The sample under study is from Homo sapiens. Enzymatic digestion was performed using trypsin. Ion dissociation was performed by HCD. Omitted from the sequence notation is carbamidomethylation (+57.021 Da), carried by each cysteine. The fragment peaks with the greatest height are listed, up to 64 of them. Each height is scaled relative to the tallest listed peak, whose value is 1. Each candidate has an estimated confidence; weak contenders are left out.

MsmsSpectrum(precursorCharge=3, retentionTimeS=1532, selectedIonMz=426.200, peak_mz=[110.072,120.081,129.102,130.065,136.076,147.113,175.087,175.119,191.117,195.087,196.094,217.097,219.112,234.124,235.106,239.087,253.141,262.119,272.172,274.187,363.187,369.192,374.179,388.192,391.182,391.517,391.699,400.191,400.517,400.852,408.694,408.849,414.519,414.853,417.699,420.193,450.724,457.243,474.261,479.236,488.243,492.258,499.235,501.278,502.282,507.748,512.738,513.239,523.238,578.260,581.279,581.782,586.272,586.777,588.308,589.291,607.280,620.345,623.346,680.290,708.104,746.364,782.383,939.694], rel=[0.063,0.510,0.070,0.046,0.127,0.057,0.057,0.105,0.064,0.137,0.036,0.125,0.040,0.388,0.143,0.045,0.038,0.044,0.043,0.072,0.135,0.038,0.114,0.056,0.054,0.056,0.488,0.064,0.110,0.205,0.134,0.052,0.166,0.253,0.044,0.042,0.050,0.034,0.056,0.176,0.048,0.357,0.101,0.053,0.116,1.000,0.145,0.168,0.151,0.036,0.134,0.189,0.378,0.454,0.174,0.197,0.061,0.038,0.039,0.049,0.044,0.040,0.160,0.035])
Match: N(+0.98)FGGHRDYGPR (fairly high)
PTMs: deamidation on N1
Calculated monoisotopic mass: 1275.5745 Da
Share of listed intensity explained: 37%
Source protein: TATA-binding protein-associated factor 2N (TAF15, Q92804)
Neutral mass: 1275.578 Da
Ion assignments: 110.072 imm. H, 120.081 imm. F, 136.076 imm. Y, 175.119 y1, 235.106 a2, 262.119 int FGG, 272.172 y2, 420.193 p-H2O+++, 450.724 y7++, 479.236 y8++, 492.258 y4, 499.235 y9-NH3++, 507.748 y9++, 581.279 y10++, 581.782 y10++ M+1, 607.280 y5, 746.364 y6-NH3